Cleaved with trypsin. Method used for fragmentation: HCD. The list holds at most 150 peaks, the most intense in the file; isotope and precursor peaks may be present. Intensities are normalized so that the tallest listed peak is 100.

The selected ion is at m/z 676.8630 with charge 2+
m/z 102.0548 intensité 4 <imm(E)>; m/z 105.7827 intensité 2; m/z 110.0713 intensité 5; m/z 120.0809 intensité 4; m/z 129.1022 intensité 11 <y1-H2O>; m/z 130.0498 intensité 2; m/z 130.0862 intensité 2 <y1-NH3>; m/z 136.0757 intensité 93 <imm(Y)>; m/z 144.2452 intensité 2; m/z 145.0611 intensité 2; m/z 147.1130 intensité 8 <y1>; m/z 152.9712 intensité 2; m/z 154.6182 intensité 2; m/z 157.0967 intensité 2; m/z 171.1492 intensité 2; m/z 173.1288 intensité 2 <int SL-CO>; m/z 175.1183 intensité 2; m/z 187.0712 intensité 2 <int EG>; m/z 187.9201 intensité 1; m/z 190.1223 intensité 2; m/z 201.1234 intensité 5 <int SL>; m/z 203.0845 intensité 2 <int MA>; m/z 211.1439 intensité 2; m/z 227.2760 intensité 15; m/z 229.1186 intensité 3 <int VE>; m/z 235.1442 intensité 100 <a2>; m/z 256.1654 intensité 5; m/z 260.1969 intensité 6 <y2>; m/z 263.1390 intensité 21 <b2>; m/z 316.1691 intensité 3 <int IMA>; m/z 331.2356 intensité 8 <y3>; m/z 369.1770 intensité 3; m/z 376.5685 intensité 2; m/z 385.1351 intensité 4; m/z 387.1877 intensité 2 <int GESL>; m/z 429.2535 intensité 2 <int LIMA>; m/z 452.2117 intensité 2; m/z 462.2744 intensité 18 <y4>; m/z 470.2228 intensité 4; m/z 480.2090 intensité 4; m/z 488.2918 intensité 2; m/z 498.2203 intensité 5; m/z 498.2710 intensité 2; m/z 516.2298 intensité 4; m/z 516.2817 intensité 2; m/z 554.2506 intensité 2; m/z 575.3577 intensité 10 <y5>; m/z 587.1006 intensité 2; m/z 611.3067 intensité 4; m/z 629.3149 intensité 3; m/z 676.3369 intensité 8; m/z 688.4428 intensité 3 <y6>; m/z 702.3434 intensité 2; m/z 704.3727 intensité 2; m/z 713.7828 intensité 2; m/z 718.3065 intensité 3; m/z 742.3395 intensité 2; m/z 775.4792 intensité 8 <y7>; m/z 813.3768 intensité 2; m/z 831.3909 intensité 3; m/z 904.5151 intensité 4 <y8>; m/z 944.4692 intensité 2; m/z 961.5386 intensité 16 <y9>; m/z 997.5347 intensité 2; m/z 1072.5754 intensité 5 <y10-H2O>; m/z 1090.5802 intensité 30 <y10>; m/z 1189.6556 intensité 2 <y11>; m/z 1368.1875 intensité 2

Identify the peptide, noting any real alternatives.
YVEGESLIMALK (very strong)

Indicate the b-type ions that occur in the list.
b2.